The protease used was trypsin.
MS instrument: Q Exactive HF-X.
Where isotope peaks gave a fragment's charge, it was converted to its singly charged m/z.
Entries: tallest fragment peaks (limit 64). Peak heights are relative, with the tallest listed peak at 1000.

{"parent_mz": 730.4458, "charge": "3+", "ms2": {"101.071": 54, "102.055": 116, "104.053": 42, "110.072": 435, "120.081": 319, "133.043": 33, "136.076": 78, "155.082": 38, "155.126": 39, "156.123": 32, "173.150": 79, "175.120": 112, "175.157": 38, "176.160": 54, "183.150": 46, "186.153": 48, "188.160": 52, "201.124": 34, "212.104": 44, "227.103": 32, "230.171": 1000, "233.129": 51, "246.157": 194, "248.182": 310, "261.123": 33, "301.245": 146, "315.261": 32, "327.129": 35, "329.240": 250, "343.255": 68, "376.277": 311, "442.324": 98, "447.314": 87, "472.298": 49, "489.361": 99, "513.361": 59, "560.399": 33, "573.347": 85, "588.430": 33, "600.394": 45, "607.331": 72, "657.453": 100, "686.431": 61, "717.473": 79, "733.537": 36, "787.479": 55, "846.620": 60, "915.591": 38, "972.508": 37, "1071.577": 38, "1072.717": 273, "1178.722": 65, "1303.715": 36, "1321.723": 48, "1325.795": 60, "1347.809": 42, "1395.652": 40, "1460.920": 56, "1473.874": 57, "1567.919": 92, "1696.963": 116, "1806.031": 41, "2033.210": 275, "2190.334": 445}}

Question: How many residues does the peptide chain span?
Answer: Residue count: 14.

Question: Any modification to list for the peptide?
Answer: Yes, this peptide has a TMT 6/10/11-plex tag on the N-terminus, a TMT 6/10/11-plex tag on K13 and a TMT 6/10/11-plex tag on K14.

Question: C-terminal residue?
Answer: K, that is, lysine.

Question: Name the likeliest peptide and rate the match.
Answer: [TMT6plex]-VIASELGSMPELK[TMT6plex]K[TMT6plex]
How sure: high, 99%

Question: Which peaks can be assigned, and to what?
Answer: 230.171 [tag ion], 376.277 [y1], 1072.717 [y5], 329.240 [b1], 301.245 [a1], 102.055 [imm(E)], 442.324 [b2], 846.620 [y3], 513.361 [b3], 600.394 [b4], 1347.809 [y8], 104.053 [imm(M)], 733.537 [y2]

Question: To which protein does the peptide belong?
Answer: Leucine--tRNA ligase, cytoplasmic (LARS1, Q9P2J5), residues 971 to 984.

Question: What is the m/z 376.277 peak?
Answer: Peak at m/z 376.277, assigned y1: the last residue (K), charge 1+.

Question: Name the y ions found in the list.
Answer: y1, y2, y3, y5 and y8.

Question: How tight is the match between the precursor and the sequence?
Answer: Error +2.1 ppm vs. calculated m/z 730.4443.